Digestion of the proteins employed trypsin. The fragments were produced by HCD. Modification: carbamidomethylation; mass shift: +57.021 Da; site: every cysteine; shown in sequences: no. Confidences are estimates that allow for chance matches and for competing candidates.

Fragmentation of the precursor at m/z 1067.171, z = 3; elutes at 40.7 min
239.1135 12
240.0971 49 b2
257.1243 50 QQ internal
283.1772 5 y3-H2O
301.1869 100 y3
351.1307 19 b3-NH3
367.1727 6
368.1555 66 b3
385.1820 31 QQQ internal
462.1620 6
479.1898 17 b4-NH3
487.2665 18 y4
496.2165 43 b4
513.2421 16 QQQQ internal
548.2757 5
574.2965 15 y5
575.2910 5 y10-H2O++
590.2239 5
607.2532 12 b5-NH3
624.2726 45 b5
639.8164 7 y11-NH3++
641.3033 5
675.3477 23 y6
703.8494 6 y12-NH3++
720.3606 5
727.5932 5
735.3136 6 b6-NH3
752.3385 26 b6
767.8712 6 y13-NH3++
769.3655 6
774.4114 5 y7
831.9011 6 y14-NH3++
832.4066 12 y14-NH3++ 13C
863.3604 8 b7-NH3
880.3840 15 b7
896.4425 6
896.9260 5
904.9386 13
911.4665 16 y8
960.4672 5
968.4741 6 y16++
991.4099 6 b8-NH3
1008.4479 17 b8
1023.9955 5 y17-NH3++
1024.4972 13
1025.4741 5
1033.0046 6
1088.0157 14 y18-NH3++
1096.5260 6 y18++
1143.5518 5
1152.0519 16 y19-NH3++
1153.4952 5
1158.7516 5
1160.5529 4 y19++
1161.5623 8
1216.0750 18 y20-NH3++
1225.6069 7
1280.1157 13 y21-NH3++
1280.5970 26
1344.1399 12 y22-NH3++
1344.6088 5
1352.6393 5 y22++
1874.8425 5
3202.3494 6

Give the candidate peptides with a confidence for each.
[Gln->pyro-Glu]-QQQQQQQQQQQQQQQQQQHVTSWPGK
Match probability: 0.99

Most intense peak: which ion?
m/z 301.1869: y3, the last 3 residues (PGK), charge 1+.

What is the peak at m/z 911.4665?
You are looking at y8 at m/z 911.4665, which corresponds to the last 8 residues (HVTSWPGK), charge 1+.

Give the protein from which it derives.
Vascular endothelial zinc finger 1 (VEZF1, Q14119), residues 337 to 362.